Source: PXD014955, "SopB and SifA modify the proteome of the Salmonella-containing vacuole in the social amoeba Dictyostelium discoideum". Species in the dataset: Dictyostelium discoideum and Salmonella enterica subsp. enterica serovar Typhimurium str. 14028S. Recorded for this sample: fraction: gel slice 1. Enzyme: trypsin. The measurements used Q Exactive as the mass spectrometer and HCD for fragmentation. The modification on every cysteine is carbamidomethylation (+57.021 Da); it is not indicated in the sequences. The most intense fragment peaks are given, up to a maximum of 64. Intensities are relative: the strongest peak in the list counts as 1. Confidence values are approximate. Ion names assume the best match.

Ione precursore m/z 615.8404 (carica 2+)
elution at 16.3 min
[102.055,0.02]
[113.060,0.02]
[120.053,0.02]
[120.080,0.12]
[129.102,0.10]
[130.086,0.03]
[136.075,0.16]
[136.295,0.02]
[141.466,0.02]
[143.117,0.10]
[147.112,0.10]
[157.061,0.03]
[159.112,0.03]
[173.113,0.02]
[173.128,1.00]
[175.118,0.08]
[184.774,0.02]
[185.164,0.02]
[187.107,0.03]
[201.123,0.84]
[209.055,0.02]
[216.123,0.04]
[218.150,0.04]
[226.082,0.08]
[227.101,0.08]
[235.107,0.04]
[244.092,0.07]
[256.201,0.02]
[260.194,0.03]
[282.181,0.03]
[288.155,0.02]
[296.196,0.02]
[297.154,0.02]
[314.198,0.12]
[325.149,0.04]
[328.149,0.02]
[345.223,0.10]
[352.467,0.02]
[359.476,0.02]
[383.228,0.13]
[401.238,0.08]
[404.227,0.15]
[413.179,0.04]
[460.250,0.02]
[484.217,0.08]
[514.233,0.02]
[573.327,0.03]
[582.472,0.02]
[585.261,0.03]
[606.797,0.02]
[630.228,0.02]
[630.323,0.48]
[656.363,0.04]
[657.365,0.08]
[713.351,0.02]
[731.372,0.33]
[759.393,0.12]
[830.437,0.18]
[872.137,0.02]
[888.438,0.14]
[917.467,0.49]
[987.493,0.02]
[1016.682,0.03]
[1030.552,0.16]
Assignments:
147.112,y1 +K
218.150,y2 +A
404.227,y3 +W
630.323,y5 +PE
731.372,y6 +T
830.437,y7 +V
917.467,y8 +S
1030.552,y9 +L
201.123,b2 +SL
401.238,b4 +LS
129.102,y1-H2O
130.086,y1-NH3
713.351,y6-H2O
296.196,b3-H2O
383.228,b4-H2O
173.128,a2
159.112,internal-SV-CO
187.107,internal-SV
227.101,internal-PE
288.155,internal-SVT
328.149,internal-TPE
413.179,internal-PEW
484.217,internal-PEWA
102.055,imm E
Candidate sequences:
- SLLSVTPEWAK: 0.99
Elemental formula: C57H91N13O17
Share of listed intensity explained: 71%
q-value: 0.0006